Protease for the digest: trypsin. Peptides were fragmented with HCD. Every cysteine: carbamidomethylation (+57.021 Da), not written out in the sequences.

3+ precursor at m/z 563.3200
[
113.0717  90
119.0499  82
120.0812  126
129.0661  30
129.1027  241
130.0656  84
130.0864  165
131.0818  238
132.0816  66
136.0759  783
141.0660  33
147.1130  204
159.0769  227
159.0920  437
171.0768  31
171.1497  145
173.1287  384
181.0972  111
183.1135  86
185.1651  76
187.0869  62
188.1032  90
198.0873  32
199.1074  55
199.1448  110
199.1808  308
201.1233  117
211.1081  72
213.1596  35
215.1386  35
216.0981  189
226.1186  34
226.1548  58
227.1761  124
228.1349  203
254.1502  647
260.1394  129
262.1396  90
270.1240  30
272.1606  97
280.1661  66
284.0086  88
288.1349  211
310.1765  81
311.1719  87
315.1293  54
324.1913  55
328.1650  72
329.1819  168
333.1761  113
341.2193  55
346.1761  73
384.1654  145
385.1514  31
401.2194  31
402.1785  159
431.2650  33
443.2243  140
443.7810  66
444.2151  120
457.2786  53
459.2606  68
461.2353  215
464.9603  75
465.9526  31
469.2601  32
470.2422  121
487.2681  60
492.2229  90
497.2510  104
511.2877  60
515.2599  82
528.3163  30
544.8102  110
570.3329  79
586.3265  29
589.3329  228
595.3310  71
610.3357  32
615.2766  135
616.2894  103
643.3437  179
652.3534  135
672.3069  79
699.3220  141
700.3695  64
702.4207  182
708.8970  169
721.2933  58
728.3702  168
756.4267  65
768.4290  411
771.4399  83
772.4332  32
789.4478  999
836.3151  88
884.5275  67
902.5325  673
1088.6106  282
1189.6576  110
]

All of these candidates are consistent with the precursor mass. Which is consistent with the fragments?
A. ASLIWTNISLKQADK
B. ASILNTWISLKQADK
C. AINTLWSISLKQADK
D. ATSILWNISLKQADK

Answer: B
Ion matches (b and y): 12 for A, 16 for B, 8 for C and 8 for D.

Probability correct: 99%
Fragment ions: y7 789.4478, y8 902.5325, b3-H2O 254.1502, imm(W) 159.0920, SI-CO internal 173.1287, IL-CO internal 199.1808, y9 1088.6106, y1-H2O 129.1027, a2 131.0818, y5 589.3329, b2 159.0769, y4 461.2353, TW internal 288.1349, y1 147.1130, LN internal 228.1349, NT internal 216.0981, y6 702.4207, y11-H2O 2+ 643.3437, y12 2+ 708.8970, LNT internal 329.1819, y1-NH3 130.0864, NTW internal 402.1785, NTW-H2O internal 384.1654, y4-H2O 443.2243, y11 2+ 652.3534, TW-CO internal 260.1394, IL internal 227.1761, SI internal 201.1233, y3 333.1761, y10 1189.6576, y9 2+ 544.8102, b3 272.1606, y2 262.1396, NT-CO internal 188.1032, LNT-H2O internal 311.1719, SI-H2O internal 183.1135, y7-H2O 771.4399, LNTW internal 515.2599, y10 2+ 595.3310, y8-H2O 884.5275, y13-H2O 2+ 756.4267, ILN internal 341.2193, QAD internal 315.1293, SLKQ internal 457.2786, b2-H2O 141.0660, NT-H2O internal 198.0873, TWI internal 401.2194, TW-H2O internal 270.1240, y10-H2O 2+ 586.3265